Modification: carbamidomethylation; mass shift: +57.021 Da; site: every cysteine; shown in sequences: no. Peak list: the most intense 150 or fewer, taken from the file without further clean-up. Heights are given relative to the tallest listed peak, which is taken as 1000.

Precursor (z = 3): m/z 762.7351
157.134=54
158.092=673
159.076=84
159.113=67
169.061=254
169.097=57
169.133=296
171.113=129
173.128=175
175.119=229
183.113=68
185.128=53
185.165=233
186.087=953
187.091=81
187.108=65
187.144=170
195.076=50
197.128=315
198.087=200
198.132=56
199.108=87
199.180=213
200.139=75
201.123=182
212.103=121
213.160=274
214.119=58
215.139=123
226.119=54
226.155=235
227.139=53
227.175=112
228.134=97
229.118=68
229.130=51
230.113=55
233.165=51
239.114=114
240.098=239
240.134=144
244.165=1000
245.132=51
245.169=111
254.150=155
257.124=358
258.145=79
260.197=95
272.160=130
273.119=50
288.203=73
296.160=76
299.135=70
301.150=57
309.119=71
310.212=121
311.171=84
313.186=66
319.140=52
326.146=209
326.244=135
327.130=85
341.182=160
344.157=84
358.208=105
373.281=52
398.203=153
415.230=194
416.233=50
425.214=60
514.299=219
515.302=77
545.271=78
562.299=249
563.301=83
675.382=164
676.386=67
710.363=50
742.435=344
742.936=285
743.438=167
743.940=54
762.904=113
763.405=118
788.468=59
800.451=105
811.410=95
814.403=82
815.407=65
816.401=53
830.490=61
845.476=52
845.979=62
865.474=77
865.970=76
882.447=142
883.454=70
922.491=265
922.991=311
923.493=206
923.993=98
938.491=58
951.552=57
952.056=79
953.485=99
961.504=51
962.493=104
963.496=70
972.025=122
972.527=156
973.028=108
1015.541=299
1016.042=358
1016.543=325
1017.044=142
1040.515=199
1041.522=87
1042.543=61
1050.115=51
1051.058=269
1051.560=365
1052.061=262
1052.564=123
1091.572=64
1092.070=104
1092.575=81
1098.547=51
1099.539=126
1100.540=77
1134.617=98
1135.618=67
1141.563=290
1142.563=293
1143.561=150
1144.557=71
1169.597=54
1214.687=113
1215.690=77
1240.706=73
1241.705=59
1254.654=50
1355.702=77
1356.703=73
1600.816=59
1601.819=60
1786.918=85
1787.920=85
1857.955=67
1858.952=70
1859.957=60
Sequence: NAASVNMDLRPTEVIIFGNPK
ID confidence: 99%
PTMs: none
Formula: C100H164N28O31S
Calculated monoisotopic mass: 2285.1838 Da
Error: -0.1 ppm
From protein: Exported protein (VSAL_II0512, B6ERD3)
Position in protein: 62-82
Organism: Aliivibrio salmonicida
Residues whose order the peaks leave open: N1-A2, M7-D8, L9-R10, P11-V14, P20-K21
What each peak is: a2 158.092, int(AS) 159.076, int(SV-CO) 159.113, b2-NH3 169.061, int(SV-H2O) 169.097, int(PT-CO) 171.113, int(VI-CO) 185.165, b2 186.087, b2 M+1 187.091, int(SV) 187.108, int(PT) 199.108, int(II-CO) 199.180, int(DL-CO) 201.123, int(NP) 212.103, int(VI) 213.160, int(VN) 214.119, y2-H2O 226.155, y2-NH3 227.139, int(II) 227.175, int(DL) 229.118, a3 229.130, int(AAS) 230.113, b3-H2O 239.114, b3-NH3 240.098, int(ASV-H2O) 240.134, y2 244.165, y2 M+1 245.169, b3 257.124, int(ASV) 258.145, int(SVN) 301.150, int(FGN) 319.140, b4-H2O 326.146, int(VII) 326.244, b4-NH3 327.130, y3-NH3 341.182, b4 344.157, y3 358.208, y4-NH3 398.203, y4 415.230, y4 M+1 416.233, b5-H2O 425.214, y5-NH3 545.271, y5 562.299, y5 M+1 563.301, y6 675.382, y6 M+1 676.386, y13++ 742.435, y13++ M+1 742.936, y13++ M+2 743.438, y13++ M+3 743.940, y7 788.468, y15++ 865.474, y15++ M+1 865.970, y16++ 922.491, y16++ M+1 922.991, y16++ M+2 923.493, y16++ M+3 923.993, y17++ 972.025, y17++ M+1 972.527, y17++ M+2 973.028, y18++ 1015.541, y18++ M+1 1016.042, y18++ M+2 1016.543, y18++ M+3 1017.044, y19-NH3++ 1042.543, y19++ 1051.058, y19++ M+1 1051.560, y19++ M+2 1052.061, y19++ M+3 1052.564, y11 1214.687, y11 M+1 1215.690

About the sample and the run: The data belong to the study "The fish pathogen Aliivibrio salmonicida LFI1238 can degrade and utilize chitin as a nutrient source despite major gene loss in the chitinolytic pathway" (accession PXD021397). Organism of origin: Aliivibrio salmonicida LFI1238. Sample conditions: strain: LFI1238; medium: minimal medium with 1% beta-chitin as sole carbon source; time: mid-exponential phase. The enzyme used for digestion was trypsin. Mass spectrometer Q Exactive, fragmentation HCD.